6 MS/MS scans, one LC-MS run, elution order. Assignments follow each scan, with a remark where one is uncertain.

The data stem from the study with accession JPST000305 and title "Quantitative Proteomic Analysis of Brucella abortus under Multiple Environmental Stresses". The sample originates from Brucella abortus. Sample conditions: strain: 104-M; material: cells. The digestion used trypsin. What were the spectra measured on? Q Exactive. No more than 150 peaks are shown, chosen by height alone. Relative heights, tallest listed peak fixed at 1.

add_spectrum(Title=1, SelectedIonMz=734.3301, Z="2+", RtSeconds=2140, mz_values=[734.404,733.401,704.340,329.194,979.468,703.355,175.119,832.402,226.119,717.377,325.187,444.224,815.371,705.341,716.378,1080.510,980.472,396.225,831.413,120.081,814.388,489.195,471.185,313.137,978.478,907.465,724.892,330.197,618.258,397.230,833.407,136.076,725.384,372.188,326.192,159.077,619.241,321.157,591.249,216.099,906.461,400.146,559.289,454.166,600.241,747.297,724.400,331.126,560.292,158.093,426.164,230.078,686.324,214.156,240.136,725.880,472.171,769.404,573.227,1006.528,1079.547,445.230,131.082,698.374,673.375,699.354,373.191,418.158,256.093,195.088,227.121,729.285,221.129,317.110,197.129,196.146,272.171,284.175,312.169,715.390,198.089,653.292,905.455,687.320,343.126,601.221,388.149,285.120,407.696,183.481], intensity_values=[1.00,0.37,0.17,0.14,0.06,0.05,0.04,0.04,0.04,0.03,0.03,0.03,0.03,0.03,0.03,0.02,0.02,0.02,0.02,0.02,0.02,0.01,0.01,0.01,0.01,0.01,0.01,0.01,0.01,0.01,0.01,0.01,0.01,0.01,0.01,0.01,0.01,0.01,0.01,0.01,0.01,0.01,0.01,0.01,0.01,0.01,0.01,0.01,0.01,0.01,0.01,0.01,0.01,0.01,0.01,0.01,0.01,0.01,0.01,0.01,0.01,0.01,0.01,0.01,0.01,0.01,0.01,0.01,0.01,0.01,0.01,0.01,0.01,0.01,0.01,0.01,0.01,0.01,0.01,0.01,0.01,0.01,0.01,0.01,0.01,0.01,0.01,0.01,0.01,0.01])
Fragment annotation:
175.119: y1
272.171: y2
329.194: y3
444.224: y4
704.340: y6
832.402: y7
979.468: y8
1080.510: y9
159.077: b2
388.149: b4
489.195: b5
158.093: y1-NH3
312.169: y3-NH3
815.371: y7-NH3
256.093: b3-H2O
471.185: b5-H2O
472.171: b5-NH3
618.258: b6-H2O
619.241: b6-NH3
747.297: b7-NH3
131.082: a2
198.089: internal-NT-H2O
216.099: internal-NT
226.119: internal-QP
230.078: internal-DN
317.110: internal-SDN
331.126: internal-DNT
373.191: internal-FQP
418.158: internal-SDNT
120.081: Imm-F
136.076: Imm-Y
227.121: internal-QP iso1
330.197: y3 iso1
445.230: y4 iso1
705.341: y6 iso1
833.407: y7 iso1
980.472: y8 iso1
Top candidate: ASDNTFQPYN[Deamidated]GPR
P(correct): 99%
Monoisotopic mass: 1466.6426 Da; Cleavages seen: 9 of 12; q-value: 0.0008; Residues whose order the peaks leave open: A1-S2, D3-N4, P8-Y9

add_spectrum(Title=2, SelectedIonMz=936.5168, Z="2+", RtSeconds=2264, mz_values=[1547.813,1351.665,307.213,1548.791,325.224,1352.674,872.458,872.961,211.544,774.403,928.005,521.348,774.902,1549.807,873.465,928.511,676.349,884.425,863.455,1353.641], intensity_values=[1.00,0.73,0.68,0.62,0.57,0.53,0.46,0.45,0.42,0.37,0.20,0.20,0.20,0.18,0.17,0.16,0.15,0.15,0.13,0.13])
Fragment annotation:
1351.665: y14
676.349: y14++
1547.813: y16
774.403: y16++
872.458: y18++
325.224: b3
521.348: b5
863.455: b18++
307.213: b3-H2O
928.005: p-NH3++
774.902: y16++ iso1
872.961: y18++ iso1
873.465: y18++ iso2
928.511: p-NH3++ iso1
1352.674: y14 iso1
Top candidate: KPVPVPAGVTGSVEGQTVK with a sodium ion in place of a proton (+21.982 Da) (unlocalised)
P(correct): 40%

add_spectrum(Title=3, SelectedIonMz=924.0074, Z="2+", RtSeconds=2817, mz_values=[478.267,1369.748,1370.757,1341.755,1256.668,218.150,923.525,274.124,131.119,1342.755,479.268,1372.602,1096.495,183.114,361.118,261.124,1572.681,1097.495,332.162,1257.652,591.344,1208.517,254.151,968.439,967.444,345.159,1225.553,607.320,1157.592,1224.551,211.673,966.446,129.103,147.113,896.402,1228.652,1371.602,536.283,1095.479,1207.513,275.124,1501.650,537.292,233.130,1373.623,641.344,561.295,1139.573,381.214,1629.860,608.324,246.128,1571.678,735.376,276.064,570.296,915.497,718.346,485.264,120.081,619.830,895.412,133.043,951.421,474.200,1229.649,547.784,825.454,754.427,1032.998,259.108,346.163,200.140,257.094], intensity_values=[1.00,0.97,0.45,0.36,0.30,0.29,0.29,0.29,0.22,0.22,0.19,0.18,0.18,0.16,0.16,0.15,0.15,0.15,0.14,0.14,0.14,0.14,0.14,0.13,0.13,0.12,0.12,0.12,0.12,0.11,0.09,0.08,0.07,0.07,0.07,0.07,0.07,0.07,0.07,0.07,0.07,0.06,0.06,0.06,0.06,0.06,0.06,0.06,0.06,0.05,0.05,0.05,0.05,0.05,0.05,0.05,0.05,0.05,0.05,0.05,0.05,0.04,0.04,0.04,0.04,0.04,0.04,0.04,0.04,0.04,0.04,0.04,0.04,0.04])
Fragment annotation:
147.113: y1
218.150: y2
381.214: y3
478.267: y4
591.344: y5
641.344: b5
754.427: b6
825.454: b7
485.264: b9++
1157.592: b11
1256.668: b12
1369.748: b13
1629.860: b15
129.103: y1-H2O
200.140: y2-H2O
1139.573: b11-H2O
570.296: b11-H2O++
619.830: b12-H2O++
1341.755: a13
915.497: p-NH3++
233.130: internal-PY-CO
261.124: internal-PY
332.162: internal-PYA
479.268: y4 iso1
1342.755: a13 iso1
1370.757: b13 iso1
Top candidate: RDQIQIAGSSTVLPYAK
P(correct): 99%
Monoisotopic mass: 1845.9949 Da; Cleavages seen: 10 of 16; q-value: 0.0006; Protein match: Phosphate ABC transporter, phosphate-binding protein (BruAb1_2113, Q57AC5); Location: 25-41; Residues whose order the peaks leave open: R1-Q5, G8-S9, S10-T11

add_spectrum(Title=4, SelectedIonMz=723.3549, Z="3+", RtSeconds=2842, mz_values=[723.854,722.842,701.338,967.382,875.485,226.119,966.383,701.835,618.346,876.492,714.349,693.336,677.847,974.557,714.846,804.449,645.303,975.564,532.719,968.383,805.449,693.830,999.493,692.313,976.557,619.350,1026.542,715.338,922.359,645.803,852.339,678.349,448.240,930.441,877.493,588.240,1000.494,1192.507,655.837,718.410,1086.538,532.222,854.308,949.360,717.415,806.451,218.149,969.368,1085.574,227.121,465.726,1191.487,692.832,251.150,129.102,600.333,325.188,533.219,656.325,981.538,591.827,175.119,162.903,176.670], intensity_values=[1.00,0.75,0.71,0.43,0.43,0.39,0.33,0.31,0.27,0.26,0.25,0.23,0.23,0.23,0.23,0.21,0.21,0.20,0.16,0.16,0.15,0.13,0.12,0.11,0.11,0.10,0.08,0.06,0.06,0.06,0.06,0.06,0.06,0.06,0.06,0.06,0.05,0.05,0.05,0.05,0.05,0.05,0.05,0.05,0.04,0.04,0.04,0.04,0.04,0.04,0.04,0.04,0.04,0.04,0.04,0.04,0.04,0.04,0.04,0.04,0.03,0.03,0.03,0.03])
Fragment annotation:
218.149: y2
448.240: y4
618.346: y6
717.415: y7
804.449: y8
875.485: y9
974.557: y10
600.333: y12++
692.313: b6
852.339: b7
966.383: b8
1191.487: b10
129.102: y1-H2O
1085.574: y11-NH3
591.827: y12-NH3++
949.360: b8-NH3
325.188: internal-PQV
619.350: y6 iso1
805.449: y8 iso1
806.451: y8 iso2
876.492: y9 iso1
877.493: y9 iso2
967.382: b8 iso1
968.383: b8 iso2
975.564: y10 iso1
Top candidate: IPGC[Carbamidomethyl]TYC[Carbamidomethyl]NPQVASVGLTEAK via the M+3 peak
P(correct): 99%
Monoisotopic mass: 2164.0293 Da; Cleavages seen: 10 of 19; Protein match: Dihydrolipoyl dehydrogenase (lpdA-1, Q57D13); Location: 368-387; Residues whose order the peaks leave open: I1-Y6, P9-Q10, G15-L16, T17-E18, A19-K20

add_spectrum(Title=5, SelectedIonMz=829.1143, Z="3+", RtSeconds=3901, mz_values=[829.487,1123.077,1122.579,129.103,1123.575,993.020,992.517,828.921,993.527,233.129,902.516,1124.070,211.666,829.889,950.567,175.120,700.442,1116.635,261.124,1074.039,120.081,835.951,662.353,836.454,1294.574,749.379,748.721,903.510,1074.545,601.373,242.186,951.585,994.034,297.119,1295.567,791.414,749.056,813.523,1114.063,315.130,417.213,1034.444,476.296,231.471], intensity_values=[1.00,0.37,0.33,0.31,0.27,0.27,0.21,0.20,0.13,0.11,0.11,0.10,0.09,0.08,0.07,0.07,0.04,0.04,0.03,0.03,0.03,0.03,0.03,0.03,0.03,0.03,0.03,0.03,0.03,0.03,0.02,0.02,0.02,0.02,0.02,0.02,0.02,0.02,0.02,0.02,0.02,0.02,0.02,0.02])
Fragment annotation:
175.120: y1
601.373: y5
700.442: y6
813.523: y7
950.567: y8
662.353: y11++
835.951: y14++
992.517: y17++
1074.039: y18++
1122.579: y19++
748.721: y19+++
791.414: y20+++
242.186: b2
1114.063: y19-NH3++
233.129: internal-PY-CO
261.124: internal-PY
749.056: y19+++ iso1
836.454: y14++ iso1
993.020: y17++ iso1
993.527: y17++ iso2
994.034: y17++ iso3
1074.545: y18++ iso1
1123.077: y19++ iso1
1123.575: y19++ iso2
1124.070: y19++ iso3
Top candidate: LKPYPTDIYAVHDHLVALIER with a sodium ion in place of a proton (+21.982 Da) (unlocalised)
P(correct): 90%
Protein match: Dps family protein (BruAb1_2123, Q57AB5); Location: 96-116

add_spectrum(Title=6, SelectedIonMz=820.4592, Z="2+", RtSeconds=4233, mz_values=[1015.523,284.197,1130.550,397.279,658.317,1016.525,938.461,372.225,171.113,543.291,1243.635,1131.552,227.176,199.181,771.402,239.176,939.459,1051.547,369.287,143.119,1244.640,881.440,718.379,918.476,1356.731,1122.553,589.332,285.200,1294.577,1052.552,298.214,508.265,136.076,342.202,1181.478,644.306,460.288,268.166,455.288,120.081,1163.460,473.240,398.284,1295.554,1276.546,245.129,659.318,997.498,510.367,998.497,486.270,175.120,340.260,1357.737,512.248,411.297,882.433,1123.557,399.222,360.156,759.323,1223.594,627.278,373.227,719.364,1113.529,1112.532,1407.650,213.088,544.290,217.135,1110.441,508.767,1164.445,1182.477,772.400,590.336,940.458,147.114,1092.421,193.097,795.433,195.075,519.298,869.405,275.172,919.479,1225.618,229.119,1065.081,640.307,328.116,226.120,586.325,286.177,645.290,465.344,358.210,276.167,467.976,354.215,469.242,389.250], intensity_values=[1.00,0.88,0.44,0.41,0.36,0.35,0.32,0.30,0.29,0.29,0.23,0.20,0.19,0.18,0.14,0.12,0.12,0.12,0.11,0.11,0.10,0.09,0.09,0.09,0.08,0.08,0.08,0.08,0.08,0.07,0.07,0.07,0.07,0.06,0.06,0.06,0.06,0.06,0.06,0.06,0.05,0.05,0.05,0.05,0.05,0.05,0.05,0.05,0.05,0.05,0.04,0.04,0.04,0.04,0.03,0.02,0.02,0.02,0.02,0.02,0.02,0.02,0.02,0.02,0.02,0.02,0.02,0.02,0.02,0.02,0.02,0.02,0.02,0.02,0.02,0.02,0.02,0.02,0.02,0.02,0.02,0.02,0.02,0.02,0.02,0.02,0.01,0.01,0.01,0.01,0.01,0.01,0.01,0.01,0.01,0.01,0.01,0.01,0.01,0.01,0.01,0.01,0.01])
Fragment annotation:
147.114: y1
275.172: y3
372.225: y4
486.270: y5
543.291: y6
658.317: y7
771.402: y8
918.476: y9
1015.523: y10
508.265: y10++
1130.550: y11
1243.635: y12
1356.731: y13
171.113: b2
284.197: b3
397.279: b4
510.367: b5
354.215: y4-H2O
469.242: y5-NH3
1112.532: y11-H2O
1113.529: y11-NH3
1225.618: y12-H2O
143.119: a2
369.287: a4
199.181: internal-IL-CO
213.088: internal-DP
217.135: internal-PF-CO
226.120: internal-PGA
227.176: internal-IL
229.119: internal-ID
245.129: internal-PF
340.260: internal-ILI
342.202: internal-LID
360.156: internal-DPF
455.288: internal-ILID
473.240: internal-IDPF
644.306: internal-PFLN[Deamidated]GN
120.081: Imm-F
285.200: b3 iso1
373.227: y4 iso1
398.284: b4 iso1
508.767: y10++ iso1
544.290: y6 iso1
659.318: y7 iso1
772.400: y8 iso1
919.479: y9 iso1
1016.525: y10 iso1
1131.552: y11 iso1
1244.640: y12 iso1
1357.737: y13 iso1
Top candidate: AVILIDPFLN[Deamidated]GNPGAK
P(correct): 99%
Monoisotopic mass: 1638.8981 Da; Cleavages seen: 13 of 15; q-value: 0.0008; Protein match: UPF0173 metal-dependent hydrolase BruAb2_0628 (BruAb2_0628, Q577Z5); Location: 18-33; Residues whose order the peaks leave open: A1-V2, G14-A15